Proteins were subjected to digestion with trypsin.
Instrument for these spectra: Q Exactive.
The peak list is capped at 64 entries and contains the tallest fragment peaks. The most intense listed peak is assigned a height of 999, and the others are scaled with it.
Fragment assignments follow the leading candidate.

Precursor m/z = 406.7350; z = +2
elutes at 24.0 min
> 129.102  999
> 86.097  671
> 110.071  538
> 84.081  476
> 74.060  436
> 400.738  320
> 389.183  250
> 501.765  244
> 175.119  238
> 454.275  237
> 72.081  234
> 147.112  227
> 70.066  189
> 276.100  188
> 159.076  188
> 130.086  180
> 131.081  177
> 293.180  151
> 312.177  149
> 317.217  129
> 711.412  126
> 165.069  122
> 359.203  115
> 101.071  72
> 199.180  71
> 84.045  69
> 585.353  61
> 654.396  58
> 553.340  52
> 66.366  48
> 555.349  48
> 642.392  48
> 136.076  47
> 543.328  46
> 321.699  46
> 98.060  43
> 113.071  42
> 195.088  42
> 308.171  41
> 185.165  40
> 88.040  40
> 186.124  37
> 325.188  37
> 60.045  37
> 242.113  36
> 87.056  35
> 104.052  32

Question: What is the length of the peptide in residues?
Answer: Number of residues: 8.

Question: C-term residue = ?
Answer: That is lysine (K).

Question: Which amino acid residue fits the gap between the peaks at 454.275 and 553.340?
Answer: Gap 99.065: valine (V), residue mass 99.068.

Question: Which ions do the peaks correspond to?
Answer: y1 147.112 | y3 317.217 | y4 454.275 | y5 553.340 | y6 654.396 | y7 711.412 | b2 159.076 | y1-H2O 129.102 | y1-NH3 130.086 | b3-H2O 242.113 | a1 74.060 | a2 131.081 | internal HG 195.088 | internal HGL 308.171 | immonium V 72.081 | immonium K-NH3 84.081 | immonium L/I 86.097 | immonium H 110.071

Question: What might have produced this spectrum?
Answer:
* TGTVHGLK [99%]